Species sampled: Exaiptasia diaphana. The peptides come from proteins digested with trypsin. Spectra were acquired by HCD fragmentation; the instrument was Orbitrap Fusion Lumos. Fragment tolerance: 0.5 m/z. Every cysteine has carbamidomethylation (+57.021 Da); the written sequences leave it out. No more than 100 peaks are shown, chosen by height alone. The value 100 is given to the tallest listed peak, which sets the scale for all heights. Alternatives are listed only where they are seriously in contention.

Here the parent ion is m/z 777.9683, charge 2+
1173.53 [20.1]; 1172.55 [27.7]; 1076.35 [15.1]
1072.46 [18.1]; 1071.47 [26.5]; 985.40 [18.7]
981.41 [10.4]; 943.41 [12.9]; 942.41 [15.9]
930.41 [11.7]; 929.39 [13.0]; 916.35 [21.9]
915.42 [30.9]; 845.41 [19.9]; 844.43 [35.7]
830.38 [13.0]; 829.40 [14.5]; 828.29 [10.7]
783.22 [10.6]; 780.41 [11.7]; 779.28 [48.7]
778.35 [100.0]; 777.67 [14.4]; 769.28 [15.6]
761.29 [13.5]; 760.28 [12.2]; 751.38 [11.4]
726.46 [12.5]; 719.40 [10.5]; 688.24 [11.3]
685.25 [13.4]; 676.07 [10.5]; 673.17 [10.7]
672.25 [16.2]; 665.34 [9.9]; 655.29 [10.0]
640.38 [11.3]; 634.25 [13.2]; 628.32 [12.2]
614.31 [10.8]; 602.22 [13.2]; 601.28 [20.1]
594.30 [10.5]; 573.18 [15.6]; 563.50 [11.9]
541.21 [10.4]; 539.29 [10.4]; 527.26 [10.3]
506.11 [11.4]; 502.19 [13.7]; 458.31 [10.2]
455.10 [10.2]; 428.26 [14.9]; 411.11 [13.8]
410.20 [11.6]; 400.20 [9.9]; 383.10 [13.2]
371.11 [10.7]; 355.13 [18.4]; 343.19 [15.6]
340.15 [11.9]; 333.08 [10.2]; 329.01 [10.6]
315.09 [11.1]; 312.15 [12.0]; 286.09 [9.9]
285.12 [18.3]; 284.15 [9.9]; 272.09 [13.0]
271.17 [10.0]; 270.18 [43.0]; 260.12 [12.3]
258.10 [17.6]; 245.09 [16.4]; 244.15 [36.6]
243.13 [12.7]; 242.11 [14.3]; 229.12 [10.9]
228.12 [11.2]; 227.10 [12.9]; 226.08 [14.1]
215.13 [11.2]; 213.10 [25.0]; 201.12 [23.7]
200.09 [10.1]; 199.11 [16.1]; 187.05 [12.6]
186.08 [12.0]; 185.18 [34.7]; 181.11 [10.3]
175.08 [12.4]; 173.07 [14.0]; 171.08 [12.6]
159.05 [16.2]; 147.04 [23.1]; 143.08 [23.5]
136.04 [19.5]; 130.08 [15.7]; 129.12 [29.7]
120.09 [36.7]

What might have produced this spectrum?
VLGLTGVAPIGAYVPK (very strong, 99%)

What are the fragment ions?
136.04 is imm. Y, 147.04 is y1, 185.18 is a2, 213.10 is b2, 226.08 is y2-H2O, 242.11 is a3, 244.15 is y2, 270.18 is b3, 343.19 is y3, 383.10 is b4, 458.31 is y9 2+, 506.11 is y4, 541.21 is b6, 634.25 is y6, 640.38 is b7, 769.28 is prec-H2O 2+, 844.43 is y8, 845.41 is y8 iso1, 915.42 is y9, 916.35 is y9 iso1, 1071.47 is y11, 1072.46 is y11 iso1, 1172.55 is y12, 1173.53 is y12 iso1

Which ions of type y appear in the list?
y1, y2, y3, y4, y6, y8, y9, y11 and y12.

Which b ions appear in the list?
b2, b3, b4, b6 and b7.

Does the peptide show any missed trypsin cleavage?
None present.